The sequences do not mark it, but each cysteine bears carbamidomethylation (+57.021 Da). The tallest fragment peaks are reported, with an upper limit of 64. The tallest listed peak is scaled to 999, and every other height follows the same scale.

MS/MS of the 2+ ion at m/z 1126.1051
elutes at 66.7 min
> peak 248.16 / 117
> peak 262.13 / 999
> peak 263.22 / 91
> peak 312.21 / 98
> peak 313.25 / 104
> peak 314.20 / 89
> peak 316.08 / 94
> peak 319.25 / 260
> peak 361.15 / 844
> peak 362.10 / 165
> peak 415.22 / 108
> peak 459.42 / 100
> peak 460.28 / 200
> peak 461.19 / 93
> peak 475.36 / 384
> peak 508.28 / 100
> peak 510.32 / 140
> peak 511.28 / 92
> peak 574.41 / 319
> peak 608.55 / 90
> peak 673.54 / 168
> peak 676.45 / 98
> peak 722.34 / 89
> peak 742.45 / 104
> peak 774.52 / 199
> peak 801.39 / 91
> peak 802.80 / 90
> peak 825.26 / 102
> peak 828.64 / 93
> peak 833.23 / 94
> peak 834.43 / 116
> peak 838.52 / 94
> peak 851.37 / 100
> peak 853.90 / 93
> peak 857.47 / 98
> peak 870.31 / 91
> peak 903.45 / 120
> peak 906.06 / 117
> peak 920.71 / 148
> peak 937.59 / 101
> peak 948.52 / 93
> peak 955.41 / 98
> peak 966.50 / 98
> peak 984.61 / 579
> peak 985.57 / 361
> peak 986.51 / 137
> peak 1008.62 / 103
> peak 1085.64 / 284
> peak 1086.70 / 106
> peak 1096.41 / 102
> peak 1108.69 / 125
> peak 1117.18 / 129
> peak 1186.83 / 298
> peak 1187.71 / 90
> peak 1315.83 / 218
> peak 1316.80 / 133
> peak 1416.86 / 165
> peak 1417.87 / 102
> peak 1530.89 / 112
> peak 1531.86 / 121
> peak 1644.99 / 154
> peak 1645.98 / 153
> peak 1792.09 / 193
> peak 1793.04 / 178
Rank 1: FNVVFNNTETTPLTVVGVATK
Confidence: firm
Competing matches: n/a
Error: +2.7 ppm | Explained intensity: 65% | Backbone bonds with an ion: 16 of 20 | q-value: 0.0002 | Protein's organism: Trypanosoma brucei
Ion assignments:
  248.16 y2
  319.25 y3
  475.36 y5
  574.41 y6
  673.54 y7
  774.52 y8
  984.61 y10
  1085.64 y11
  1186.83 y12
  1315.83 y13
  1416.86 y14
  1530.89 y15
  1644.99 y16
  1792.09 y17
  262.13 b2
  361.15 b3
  460.28 b4
  1117.18 prec-H2O^2
  362.10 b3 isotope
  985.57 y10 isotope
  1086.70 y11 isotope
  1187.71 y12 isotope
  1316.80 y13 isotope
  1417.87 y14 isotope
  1531.86 y15 isotope
  1645.98 y16 isotope
  1793.04 y17 isotope

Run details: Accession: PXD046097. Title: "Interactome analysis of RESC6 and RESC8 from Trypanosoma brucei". Material from Trypanosoma brucei was analysed. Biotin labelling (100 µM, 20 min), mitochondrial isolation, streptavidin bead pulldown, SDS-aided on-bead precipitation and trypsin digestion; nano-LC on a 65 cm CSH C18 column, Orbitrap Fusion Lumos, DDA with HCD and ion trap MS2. Recorded for this sample: strain: procyclic form 29-13; material: mitochondrial extract; extract: streptavidin pulldown of biotinylated proteins; genotype: RESC8-TurboID, RESC14 RNAi. The digesting enzyme was trypsin. The mass spectrometer used was Orbitrap Fusion Lumos, with HCD as the fragmentation method. Fragment tolerance: 0.5 m/z.